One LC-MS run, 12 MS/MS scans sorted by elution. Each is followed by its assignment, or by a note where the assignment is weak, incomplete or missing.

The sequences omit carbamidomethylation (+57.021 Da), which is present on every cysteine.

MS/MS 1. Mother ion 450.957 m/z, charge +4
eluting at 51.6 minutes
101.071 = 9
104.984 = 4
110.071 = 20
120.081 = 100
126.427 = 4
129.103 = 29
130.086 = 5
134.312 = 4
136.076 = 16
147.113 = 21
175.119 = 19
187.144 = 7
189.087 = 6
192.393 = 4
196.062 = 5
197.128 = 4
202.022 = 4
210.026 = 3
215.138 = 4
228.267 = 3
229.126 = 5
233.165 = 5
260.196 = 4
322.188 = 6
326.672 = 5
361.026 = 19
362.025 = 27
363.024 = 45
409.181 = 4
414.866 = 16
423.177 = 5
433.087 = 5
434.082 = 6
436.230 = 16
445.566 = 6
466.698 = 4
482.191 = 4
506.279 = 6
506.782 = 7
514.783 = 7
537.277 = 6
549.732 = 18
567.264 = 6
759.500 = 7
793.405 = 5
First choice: GADHTPEHSPSFTNFR picked at isotope +1
Estimated probability: 0.90
Source protein: Bromodomain adjacent to zinc finger domain protein 1A (Baz1a, O88379) | Residues: 1362-1377 | Residues the ladder does not order: G1-T5, P6-H8, P10-F12
Peak identities:
101.071 a2
110.071 imm(H)
120.081 imm(F)
175.119 y1
322.188 y2
409.181 internal HSPS
423.177 b8(2+)
436.230 y3
466.698 b9(2+)
482.191 b5
537.277 y4
549.732 b11-H2O(2+)

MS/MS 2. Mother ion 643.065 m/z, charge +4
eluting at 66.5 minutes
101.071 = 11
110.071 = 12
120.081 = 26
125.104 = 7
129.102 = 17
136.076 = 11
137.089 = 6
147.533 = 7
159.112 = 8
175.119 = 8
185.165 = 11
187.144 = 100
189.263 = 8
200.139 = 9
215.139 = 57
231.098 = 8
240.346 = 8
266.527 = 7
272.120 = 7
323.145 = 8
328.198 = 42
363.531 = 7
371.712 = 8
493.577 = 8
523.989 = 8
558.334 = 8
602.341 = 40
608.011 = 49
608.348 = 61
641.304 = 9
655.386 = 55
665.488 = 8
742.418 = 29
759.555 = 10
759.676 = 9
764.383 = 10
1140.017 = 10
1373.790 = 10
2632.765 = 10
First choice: TIANM(+15.99)FGSCEKETVELSPTGRPK picked at isotope +1
Estimated probability: 0.60
Peak identities:
120.081 imm(F)
129.102 y1-H2O
187.144 a2
215.139 b2
231.098 internal ET
328.198 y6(2+)
371.712 y7(2+)
558.334 y5
655.386 y6
742.418 y7

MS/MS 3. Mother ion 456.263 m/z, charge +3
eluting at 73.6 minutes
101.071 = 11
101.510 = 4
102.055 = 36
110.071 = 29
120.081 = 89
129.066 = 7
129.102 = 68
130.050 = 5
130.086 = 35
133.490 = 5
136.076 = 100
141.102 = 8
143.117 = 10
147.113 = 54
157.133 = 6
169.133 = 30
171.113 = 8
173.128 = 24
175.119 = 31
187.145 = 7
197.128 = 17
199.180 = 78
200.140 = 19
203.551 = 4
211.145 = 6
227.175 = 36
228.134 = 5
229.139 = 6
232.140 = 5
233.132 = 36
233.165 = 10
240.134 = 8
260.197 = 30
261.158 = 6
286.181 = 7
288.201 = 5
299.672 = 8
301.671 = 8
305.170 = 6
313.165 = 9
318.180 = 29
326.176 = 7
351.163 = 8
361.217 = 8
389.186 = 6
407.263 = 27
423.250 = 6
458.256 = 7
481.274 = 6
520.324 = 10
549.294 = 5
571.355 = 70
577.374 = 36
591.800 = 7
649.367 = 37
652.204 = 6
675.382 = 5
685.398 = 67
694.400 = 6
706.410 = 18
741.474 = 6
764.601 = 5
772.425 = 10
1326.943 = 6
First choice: QKLQYEGIFIK
Estimated probability: 0.90
Residues the ladder does not order: Q1-Y5, G7-I8
Peak identities:
101.071 a1
102.055 imm(E)
120.081 b2-H2O(2+)
129.102 y1-H2O
130.086 y1-NH3
136.076 imm(Y)
147.113 y1
240.134 b2-NH3
260.197 y2
318.180 internal GIF
407.263 y3
481.274 b4-NH3
577.374 y5
706.410 y6

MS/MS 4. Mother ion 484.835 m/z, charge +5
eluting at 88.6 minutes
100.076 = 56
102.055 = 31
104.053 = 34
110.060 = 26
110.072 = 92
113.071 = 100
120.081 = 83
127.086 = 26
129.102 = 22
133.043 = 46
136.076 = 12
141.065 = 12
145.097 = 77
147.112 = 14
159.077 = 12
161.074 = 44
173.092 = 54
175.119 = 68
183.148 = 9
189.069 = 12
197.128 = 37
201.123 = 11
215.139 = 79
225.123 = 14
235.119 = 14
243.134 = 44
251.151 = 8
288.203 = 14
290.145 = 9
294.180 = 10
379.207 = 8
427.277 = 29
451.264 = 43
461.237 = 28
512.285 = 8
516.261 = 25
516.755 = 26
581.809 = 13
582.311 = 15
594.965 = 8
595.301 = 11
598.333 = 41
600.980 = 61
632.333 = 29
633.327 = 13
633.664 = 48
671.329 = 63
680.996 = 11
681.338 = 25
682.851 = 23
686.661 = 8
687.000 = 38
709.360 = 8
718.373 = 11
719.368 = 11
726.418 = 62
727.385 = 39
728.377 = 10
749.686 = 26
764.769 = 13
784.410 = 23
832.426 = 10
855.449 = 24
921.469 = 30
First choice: ATGMCPHDIATTLQHLHMIDR picked at isotope +2
Estimated probability: 0.99
Source protein: Histone acetyltransferase KAT6B (Kat6b, Q8BRB7) | Residues: 748-768 | Residues the ladder does not order: A1-T2, G3-M4, D8-I9, L13-Q14, H17-I19
Peak identities:
104.053 imm(M)
110.072 imm(H)
133.043 imm(C(cam))
145.097 a2
173.092 b2
175.119 y1
290.145 y2
379.207 internal LQH
461.237 y7(2+)
516.261 y4-H2O
516.755 y8-NH3(2+)
581.809 y9(2+)
582.311 y9(2+) 13C
600.980 y15(3+)
632.333 y10(2+)
633.327 y16(3+)
633.664 y16(3+) 13C
671.329 y5
682.851 y11(2+)
686.661 y17(3+)
687.000 y17(3+) 13C
709.360 y12-H2O(2+)
718.373 y12(2+)
784.410 y6
832.426 y14(2+)
921.469 y7

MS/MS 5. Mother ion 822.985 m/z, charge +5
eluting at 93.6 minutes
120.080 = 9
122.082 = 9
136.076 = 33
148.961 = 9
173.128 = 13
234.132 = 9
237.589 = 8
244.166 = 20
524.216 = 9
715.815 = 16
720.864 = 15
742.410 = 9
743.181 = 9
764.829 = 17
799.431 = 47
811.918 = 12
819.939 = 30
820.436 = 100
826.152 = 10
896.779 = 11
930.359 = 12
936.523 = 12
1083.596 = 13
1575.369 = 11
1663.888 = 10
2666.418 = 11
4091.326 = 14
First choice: QEYMQNCEHLLLGNTQAFHHVDQTMGNIGGQEALPK picked at isotope +2
Estimated probability: 0.35
Lower-ranked matches: QEYMQN(+0.98)CEHLLLGNTQAFHHVDQTMGNIGGQEALPK picked at isotope +1 (0.10); QEYMQNCEHLLLGN(+0.98)TQAFHHVDQTMGNIGGQEALPK picked at isotope +1 (0.05)
Peak identities for the first candidate:
120.080 imm(F)
136.076 imm(Y)
244.166 y2
742.410 y7
799.431 y8
1083.596 y11

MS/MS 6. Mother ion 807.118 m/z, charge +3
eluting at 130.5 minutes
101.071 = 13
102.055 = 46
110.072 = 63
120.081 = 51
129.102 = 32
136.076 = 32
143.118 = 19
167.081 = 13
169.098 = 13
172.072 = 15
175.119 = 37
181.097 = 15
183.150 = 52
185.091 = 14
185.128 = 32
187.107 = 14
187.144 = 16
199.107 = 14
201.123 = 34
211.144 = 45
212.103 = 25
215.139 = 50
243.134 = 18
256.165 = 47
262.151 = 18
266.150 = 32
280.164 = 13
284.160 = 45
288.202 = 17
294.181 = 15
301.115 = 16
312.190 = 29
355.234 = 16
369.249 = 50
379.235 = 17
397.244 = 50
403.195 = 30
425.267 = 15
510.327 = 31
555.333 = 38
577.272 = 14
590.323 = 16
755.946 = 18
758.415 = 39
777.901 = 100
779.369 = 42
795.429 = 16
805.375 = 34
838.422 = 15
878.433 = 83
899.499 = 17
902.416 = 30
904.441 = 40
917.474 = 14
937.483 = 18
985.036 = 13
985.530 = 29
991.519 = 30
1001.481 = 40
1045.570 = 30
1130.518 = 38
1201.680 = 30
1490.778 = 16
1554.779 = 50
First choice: LPSVLLAAVPTLLEVDM(+15.99)SQHLR picked at isotope +1
Estimated probability: 0.90
Source protein: URB2 ribosome biogenesis 2 homolog (S. cerevisiae) (Urb2, E9Q7L1) | Residues: 1110-1131 | Residues the ladder does not order: L1-P2, S3-V4, L6-V9, P10-L13, D16-H20
Peak identities:
101.071 imm(Q)
102.055 imm(E)
110.072 imm(H)
175.119 y1
183.150 a2
211.144 b2
256.165 internal LAA
266.150 internal PSV-H2O
280.164 b3-H2O
284.160 internal PSV
288.202 y2
294.181 internal PTL-H2O
312.190 internal PTL
355.234 internal LAAV
369.249 a4
379.235 b4-H2O
397.244 b4
510.327 b5
777.901 y13(2+)
902.416 y7
937.483 y8-CH4SO
1001.481 y8
1130.518 y9
1554.779 y13

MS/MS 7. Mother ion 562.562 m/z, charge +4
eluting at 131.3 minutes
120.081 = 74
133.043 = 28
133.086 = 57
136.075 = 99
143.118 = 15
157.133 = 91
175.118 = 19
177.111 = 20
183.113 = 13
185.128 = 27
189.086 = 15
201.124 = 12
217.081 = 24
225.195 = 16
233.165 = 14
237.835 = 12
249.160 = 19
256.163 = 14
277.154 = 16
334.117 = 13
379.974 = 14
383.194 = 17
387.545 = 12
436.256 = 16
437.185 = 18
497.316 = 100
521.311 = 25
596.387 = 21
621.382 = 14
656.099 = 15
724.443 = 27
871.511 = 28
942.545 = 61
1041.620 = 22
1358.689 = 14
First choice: ALSELAALCYLVAFQVPRPK picked at isotope +1
Estimated probability: 0.90
Source protein: E3 SUMO-protein ligase RanBP2 (Ranbp2, Q9ERU9) | Residues: 311-330 | Residues the ladder does not order: A1-L2, S3-L11, P17-K20
Peak identities:
120.081 imm(F)
133.043 imm(C(cam))
136.075 imm(Y)
157.133 a2
183.113 internal LS-H2O
185.128 b2
189.086 internal SE-CO
201.124 internal LS
217.081 internal SE
249.160 y4(2+)
256.163 internal LAA
277.154 internal YL
383.194 b4-H2O
436.256 y7(2+)
437.185 internal LCY
497.316 y4
521.311 y9(2+)
596.387 y5
724.443 y6
871.511 y7
942.545 y8
1041.620 y9

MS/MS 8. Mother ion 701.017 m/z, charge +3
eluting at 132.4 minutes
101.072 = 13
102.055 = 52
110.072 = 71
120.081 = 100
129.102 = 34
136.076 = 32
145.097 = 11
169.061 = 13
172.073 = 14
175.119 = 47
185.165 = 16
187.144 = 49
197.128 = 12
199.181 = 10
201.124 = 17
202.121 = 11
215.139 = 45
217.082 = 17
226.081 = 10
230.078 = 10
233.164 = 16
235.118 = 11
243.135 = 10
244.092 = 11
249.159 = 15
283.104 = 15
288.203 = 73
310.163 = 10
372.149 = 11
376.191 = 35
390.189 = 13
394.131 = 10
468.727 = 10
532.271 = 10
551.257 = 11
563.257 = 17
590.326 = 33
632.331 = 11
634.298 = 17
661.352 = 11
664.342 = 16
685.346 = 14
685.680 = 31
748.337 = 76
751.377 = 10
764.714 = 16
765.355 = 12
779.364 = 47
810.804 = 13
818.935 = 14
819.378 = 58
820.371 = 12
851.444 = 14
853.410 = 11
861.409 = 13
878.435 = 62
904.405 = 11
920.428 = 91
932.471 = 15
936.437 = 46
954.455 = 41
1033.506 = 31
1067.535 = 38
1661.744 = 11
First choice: TDFKDFVTLLTANACDIR picked at isotope +1
Estimated probability: 0.99
Source protein: ATPase family AAA domain-containing protein 5 (Atad5, Q4QY64) | Residues: 1365-1382 | Residues the ladder does not order: T1-D2, F3-V7
Peak identities:
120.081 imm(F)
175.119 y1
187.144 internal TL-CO
197.128 internal TL-H2O
201.124 internal VT
202.121 y3(2+)
215.139 internal TL
217.082 b2
288.203 y2
468.727 b8-H2O(2+)
563.257 y4
632.331 b11-H2O(2+)
634.298 y5
748.337 y6
819.378 y7
853.410 b7
920.428 y8
936.437 b8-H2O
954.455 b8
1033.506 y9
1067.535 b9

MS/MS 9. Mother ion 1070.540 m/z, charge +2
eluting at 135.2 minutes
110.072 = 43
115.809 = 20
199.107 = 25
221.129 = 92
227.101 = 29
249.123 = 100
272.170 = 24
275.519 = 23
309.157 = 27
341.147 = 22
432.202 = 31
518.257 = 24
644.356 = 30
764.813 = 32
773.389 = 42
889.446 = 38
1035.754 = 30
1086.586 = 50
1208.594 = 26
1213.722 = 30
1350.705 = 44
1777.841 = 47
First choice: TFLPENSTYSLLEVLCPR picked at isotope +1
Estimated probability: 0.90
Source protein: Lysine-specific demethylase 5B (Kdm5b, Q80Y84) | Residues: 1076-1093 | Residues the ladder does not order: T1-F2, P4-S7, T8-Y9, S10-L12, V14-L15, P17-R18
Peak identities:
199.107 internal PE-CO
221.129 a2
227.101 internal PE
249.123 b2
272.170 y2
341.147 internal PEN
432.202 y3
644.356 y5
773.389 y6
889.446 y15(2+)
1086.586 y9
1350.705 y11

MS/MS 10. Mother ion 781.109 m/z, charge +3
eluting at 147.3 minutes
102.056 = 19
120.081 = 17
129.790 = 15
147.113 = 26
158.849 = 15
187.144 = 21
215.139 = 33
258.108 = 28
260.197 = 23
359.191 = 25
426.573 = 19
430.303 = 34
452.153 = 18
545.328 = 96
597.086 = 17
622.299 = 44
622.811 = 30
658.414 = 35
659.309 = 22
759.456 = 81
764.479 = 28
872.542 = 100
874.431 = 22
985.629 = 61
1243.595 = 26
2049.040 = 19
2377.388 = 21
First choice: ITSGLSEANIQELLLTLN(+0.98)GIIK
Estimated probability: 0.99
Source protein: Telomere-associated protein RIF1 (Rif1, Q6PR54) | Residues: 88-109 | Residues the ladder does not order: I1-T2, S3-G4, L5-L13
Peak identities:
102.056 imm(E)
147.113 y1
187.144 y3(2+)
215.139 b2
258.108 internal QE
260.197 y2
359.191 b4
430.303 y4
545.328 y5
658.414 y6
759.456 y7
872.542 y8
985.629 y9

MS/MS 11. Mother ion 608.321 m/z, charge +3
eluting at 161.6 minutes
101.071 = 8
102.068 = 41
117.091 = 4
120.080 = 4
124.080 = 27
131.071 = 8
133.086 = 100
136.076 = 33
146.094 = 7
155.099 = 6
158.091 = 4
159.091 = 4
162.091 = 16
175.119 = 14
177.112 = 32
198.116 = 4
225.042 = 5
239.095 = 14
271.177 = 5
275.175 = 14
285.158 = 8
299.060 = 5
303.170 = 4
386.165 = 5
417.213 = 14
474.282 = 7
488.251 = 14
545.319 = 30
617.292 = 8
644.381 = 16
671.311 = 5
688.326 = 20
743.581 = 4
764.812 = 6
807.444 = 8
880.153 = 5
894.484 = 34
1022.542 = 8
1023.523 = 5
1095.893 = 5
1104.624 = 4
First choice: (+42.01)-FLNAEALQSYVAWLR
Estimated probability: 0.90
Source protein: Myb-binding protein 1A (Mybbp1a, Q7TPV4) | Residues: 395-409 | Residues the ladder does not order: F1-L2, W13-L14
Peak identities:
101.071 imm(Q)
120.080 imm(F)
136.076 imm(Y)
158.091 y1-NH3
159.091 imm(W)
162.091 a1
175.119 y1
271.177 y2-NH3
275.175 a2
285.158 b2-H2O
303.170 b2
386.165 internal NAEA
417.213 b3
474.282 y3
488.251 b4
545.319 y4
617.292 b5
644.381 y5
688.326 b6
807.444 y6
894.484 y7
1022.542 y8

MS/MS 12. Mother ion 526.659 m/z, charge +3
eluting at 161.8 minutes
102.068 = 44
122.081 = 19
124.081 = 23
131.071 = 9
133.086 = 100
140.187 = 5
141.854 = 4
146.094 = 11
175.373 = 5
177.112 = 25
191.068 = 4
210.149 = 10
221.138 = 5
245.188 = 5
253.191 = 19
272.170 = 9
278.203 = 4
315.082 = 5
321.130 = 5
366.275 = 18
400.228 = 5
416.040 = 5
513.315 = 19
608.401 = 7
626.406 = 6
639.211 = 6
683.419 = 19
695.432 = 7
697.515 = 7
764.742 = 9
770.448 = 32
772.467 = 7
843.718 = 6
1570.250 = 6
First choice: (+26.02)-LLLLESISGLLQPR
Estimated probability: 0.85
Source protein: Proline-, glutamic acid- and leucine-rich protein 1 (Pelp1, Q9DBD5) | Residues: 35-48 | Residues the ladder does not order: L1-L2, L4-E5, P13-R14
Peak identities:
253.191 b2
272.170 y2
366.275 b3
400.228 y3
513.315 y4
608.401 b5
626.406 y5
683.419 y6
695.432 b6
770.448 y7

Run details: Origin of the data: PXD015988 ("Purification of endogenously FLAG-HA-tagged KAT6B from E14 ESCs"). Sample organism: Mus musculus. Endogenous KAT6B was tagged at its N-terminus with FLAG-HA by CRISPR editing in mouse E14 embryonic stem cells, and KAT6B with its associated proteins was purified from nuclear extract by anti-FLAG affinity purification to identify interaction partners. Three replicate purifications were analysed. Experimental condition: strain: E14 embryonic stem cells; material: nuclear extract; genotype: endogenous N-terminal FLAG-HA-tagged Kat6b; treatment: FLAG affinity purification, bait KAT6B; extract: anti-FLAG pull-down eluate, in-gel trypsin digest. The proteins had been digested by trypsin. The spectra come from Orbitrap Fusion Lumos, and fragmentation was by HCD.